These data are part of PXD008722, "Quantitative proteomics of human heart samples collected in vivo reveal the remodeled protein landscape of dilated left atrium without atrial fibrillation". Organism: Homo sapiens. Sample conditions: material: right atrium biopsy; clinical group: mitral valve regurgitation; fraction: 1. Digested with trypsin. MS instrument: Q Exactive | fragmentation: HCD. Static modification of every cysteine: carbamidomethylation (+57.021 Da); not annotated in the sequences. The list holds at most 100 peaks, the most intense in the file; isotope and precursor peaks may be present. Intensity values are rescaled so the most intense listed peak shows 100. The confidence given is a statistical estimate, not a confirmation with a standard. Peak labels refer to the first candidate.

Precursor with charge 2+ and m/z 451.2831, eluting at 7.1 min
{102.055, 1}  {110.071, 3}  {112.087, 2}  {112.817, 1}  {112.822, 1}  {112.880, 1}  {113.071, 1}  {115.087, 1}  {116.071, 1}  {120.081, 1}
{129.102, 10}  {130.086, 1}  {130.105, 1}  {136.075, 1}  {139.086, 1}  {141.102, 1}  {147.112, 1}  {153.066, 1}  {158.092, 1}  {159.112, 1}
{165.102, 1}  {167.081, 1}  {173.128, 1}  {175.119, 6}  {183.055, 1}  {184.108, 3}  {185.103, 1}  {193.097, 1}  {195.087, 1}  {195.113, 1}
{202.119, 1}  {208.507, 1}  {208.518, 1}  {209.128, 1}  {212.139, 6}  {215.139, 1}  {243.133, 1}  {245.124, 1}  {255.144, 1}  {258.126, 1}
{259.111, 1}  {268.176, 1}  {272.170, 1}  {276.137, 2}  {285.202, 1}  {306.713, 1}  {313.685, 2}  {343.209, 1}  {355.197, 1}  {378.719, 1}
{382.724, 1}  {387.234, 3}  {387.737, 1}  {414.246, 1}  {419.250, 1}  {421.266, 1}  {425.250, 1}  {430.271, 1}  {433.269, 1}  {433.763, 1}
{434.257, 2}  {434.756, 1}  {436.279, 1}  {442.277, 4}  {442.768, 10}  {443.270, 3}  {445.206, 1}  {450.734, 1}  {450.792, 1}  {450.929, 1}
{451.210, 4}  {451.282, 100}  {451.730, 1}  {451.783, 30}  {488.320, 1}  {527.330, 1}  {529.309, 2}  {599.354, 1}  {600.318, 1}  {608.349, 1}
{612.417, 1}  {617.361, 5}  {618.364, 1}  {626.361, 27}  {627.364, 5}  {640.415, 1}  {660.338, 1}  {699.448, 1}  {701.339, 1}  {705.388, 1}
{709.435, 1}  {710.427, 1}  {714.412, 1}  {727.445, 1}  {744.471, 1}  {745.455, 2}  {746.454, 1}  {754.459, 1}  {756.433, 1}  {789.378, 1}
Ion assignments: y1 175.119 | y4 488.320 | y5 617.361 | y6²⁺ 387.234 | b2 285.202 | b3 414.246 | b4 527.330 | b5 640.415 | b6 727.445 | y1-NH3 158.092 | y2-NH3 245.124 | y5-H2O 599.354 | y6-NH3 756.433 | y6-NH3²⁺ 378.719 | b2-NH3 268.176 | b6-H2O 709.435 | a5 612.417 | a6 699.448 | parent-H2O²⁺ 442.277 | parent-NH3²⁺ 442.768 | parent²⁺ 451.282 | imm. E 102.055 | imm. R-NH3 112.087 | y6²⁺ 13C 387.737 | parent-NH3²⁺ 13C 443.270 | parent²⁺ 13C 451.783 | y5 13C 618.364
Suggested sequence: KRELISR
Certainty: 0.99
Modifications: none
Monoisotopic mass: 900.5505 Da
Matched intensity: 63%
Bonds covered: 6 of 6
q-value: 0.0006
Precursor neutral mass: 900.552 Da
Order taken from the database: none